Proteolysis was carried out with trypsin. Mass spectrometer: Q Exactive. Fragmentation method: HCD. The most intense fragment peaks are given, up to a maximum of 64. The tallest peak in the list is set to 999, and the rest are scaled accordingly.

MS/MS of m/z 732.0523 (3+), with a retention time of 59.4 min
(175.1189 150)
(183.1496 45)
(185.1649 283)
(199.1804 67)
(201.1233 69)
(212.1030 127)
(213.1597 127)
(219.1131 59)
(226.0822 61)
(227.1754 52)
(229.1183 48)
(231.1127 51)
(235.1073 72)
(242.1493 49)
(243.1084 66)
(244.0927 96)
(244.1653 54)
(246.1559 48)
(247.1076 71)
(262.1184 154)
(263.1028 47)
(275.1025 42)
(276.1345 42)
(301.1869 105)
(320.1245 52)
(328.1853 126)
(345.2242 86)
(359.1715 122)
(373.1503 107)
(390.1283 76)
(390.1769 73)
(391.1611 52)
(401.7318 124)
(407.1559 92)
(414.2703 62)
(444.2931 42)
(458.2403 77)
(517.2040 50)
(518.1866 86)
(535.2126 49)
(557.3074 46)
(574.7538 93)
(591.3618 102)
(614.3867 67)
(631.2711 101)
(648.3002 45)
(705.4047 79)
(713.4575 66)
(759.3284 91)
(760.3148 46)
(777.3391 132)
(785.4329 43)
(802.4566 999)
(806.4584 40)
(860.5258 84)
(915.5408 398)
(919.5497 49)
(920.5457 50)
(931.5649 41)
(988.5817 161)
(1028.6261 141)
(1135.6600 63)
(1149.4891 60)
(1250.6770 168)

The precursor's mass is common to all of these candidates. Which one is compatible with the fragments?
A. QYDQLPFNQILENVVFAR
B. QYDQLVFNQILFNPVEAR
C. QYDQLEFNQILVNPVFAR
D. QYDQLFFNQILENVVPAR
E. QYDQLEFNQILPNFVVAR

Option E.

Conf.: 0.99
Assigned peaks:
* 175.1189 = y(1)
* 199.1804 = int(IL-CO)
* 212.1030 = int(PN)
* 227.1754 = int(IL)
* 242.1493 = int(QL)
* 243.1084 = int(NQ)
* 244.0927 = int(DQ)
* 246.1559 = y(2)
* 262.1184 = int(FN)
* 275.1025 = b(2)-NH3
* 345.2242 = y(3)
* 359.1715 = int(PNF)
* 373.1503 = int(EFN-H2O)
* 390.1283 = b(3)-NH3
* 390.1769 = int(FNQ)
* 391.1611 = int(EFN)
* 401.7318 = y(7)²⁺
* 407.1559 = b(3)
* 444.2931 = y(4)
* 458.2403 = int(PNFV)
* 517.2040 = b(4)-H2O
* 518.1866 = b(4)-NH3
* 535.2126 = b(4)
* 557.3074 = int(PNFVV)
* 591.3618 = y(5)
* 631.2711 = b(5)-NH3
* 648.3002 = b(5)
* 705.4047 = y(6)
* 759.3284 = b(6)-H2O
* 760.3148 = b(6)-NH3
* 777.3391 = b(6)
* 785.4329 = y(7)-NH3
* 802.4566 = y(7)
* 915.5408 = y(8)
* 1028.6261 = y(9)
* 1149.4891 = b(9)-NH3
Another precursor seems to contribute: IVDFGAFVTVLGPK, charge 2, m/z 731.92; its peaks: b(2) 213.1597, y(2) 244.1653, y(3) 301.1869, b(3) 328.1853, y(4) 414.2703, y(6) 614.3867, y(7) 713.4575, y(8) 860.5258, y(9) 931.5649, y(10) 988.5817, y(12) 1250.6770